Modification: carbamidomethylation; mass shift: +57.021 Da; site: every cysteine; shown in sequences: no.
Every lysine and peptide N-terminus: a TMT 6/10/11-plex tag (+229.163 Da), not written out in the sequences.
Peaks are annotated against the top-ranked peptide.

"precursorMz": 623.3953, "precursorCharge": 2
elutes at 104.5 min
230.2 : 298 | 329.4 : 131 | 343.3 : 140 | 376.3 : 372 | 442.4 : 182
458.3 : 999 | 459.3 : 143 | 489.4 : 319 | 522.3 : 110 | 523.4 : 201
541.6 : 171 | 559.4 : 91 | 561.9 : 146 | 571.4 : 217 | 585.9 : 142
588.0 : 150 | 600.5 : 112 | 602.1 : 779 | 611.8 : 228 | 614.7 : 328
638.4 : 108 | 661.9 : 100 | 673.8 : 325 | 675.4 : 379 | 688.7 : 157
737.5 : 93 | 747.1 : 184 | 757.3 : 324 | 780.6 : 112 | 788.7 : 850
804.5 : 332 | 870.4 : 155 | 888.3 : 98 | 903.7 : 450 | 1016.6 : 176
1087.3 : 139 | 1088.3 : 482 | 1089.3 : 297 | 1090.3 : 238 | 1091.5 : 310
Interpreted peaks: y1 +K = 376.3; y2 +L = 489.4; y4 +GE = 675.4; y5 +L = 788.7; y6 +D = 903.7; b1 +L = 343.3; b2 +D = 458.3; b3 +L = 571.4; b5 +GE = 757.3; b6 +L = 870.4; y4-H2O^2+ = 329.4; y3-H2O or a4 = 600.5; precursor-H2O^2+ = 614.7; b2 isotope = 459.3
Peptide candidates: {"LDLGELK": 0.75}
Precursor neutral mass: 1244.776 Da

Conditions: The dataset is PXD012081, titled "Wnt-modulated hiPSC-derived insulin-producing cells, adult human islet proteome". Source organism: Homo sapiens. Experimental condition: run type: fraction series; material: hiPSC-derived pancreatic endocrine cells and adult pancreatic islets (mixed in TMT pool); extract: basic pH reversed-phase peptide fraction. Digestion was done with trypsin. Instrument and fragmentation method: Orbitrap Fusion, CID. Low-resolution MS/MS; allow 0.5 m/z on fragment masses.